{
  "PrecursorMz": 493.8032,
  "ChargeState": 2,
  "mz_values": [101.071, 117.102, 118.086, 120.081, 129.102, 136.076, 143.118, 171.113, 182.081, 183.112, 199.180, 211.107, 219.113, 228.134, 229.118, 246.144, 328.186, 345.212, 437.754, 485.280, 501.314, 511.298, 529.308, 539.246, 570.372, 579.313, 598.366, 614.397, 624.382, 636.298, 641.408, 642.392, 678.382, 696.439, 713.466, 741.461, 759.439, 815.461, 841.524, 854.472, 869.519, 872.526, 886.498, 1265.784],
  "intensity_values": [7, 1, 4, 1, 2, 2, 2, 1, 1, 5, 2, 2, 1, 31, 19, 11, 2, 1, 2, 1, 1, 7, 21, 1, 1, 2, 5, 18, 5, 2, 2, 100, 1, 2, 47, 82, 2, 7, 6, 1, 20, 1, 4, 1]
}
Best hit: RLASTLVQV 0.99
PTMs: none
Chemical formula: C43H79N13O13
Calculated mass: 985.5920 Da
Intensity explained: 87%
Bonds covered: 4 of 8
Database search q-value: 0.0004
From protein: Rho GTPase-activating protein 30 (ARHGAP30, Q7Z6I6)
Residues: 923-931
Neutral mass: 985.592 Da
Assignments: 118.086 (y1), 246.144 (y2), 345.212 (y3), 529.308 (b5), 642.392 (b6), 741.461 (b7), 869.519 (b8), 228.134 (y2-H2O), 229.118 (y2-NH3), 328.186 (y3-NH3), 511.298 (b5-H2O), 624.382 (b6-H2O), 501.314 (a5), 614.397 (a6), 713.466 (a7), 841.524 (a8), 101.071 (imm. Q)

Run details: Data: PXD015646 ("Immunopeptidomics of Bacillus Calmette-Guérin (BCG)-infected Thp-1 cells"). Recorded for this sample: organism: Homo sapiens infected with Mycobacterium bovis BCG; strain: THP-1; material: macrophage-like cells (PMA-differentiated); treatment: infection with BCG-GFP; extract: HLA class I-bound peptides (W6/32 immunoprecipitation); fraction: pooled odd HPLC fractions. The analysis was done without digesting the sample with a protease. Run on Orbitrap Fusion Lumos.